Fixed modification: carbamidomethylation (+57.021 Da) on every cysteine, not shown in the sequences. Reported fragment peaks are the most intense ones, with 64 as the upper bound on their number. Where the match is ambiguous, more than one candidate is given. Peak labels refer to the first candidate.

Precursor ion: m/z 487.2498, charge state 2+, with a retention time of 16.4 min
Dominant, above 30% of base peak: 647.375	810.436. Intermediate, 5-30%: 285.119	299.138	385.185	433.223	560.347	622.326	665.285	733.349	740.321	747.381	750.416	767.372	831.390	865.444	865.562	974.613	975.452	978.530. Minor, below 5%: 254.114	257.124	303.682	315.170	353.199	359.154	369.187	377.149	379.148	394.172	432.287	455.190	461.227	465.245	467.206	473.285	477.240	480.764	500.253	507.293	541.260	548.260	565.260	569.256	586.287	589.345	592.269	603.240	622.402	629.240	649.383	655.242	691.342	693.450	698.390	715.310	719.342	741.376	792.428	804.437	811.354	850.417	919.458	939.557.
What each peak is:
432.29 y4
560.35 y5
647.38 y6
810.44 y7
792.43 y7-18
299.14 a2
Peptide: YYSQSVVK
Conf.: 99%
Elemental formula: C45H68N10O14; Error: -6.8 ppm; Explained intensity: 34%; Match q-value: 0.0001; Measured neutral mass: 972.485 Da

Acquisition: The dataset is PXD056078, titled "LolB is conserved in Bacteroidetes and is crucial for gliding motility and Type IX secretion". The sample material stems from Flavobacterium johnsoniae. Cleaved with trypsin. The measurements were made on timsTOF Pro.